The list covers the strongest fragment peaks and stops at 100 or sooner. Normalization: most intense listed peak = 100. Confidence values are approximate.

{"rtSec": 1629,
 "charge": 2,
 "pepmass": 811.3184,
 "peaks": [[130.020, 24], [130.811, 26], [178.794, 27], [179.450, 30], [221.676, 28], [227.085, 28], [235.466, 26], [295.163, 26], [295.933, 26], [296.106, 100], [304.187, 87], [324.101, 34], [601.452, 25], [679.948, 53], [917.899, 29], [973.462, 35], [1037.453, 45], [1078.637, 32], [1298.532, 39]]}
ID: C[+57.0215]YC[+57.0215]TSEELEQM[+15.9949]R [60%]; or something else [40%]
Ions assigned: {"1037.453": "y8", "1298.532": "y10", "324.101": "b2", "973.462": "y8-CH4SO", "296.106": "a2"}

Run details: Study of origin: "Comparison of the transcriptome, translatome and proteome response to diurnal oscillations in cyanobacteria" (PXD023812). Origin (species): Synechocystis sp. PCC 6803 substr. GT-I. Bead-beating lysis in 8 M urea/TEAB, DTT/CAA reduction-alkylation, Lys-C then trypsin digestion, C18 Sep-Pak cleanup; nanoLC on 50 cm C18 column, 90 min gradient, Q Exactive HF data-dependent Top 8 acquisition. Experimental condition: strain: PCC 6803 substrain GT-I; material: cells; medium: BG-11; setting: turbidostat photobioreactor, artificial day-night light regime, 7% CO2. The protease used was trypsin. Mass spectrometer Q Exactive HF, fragmentation HCD.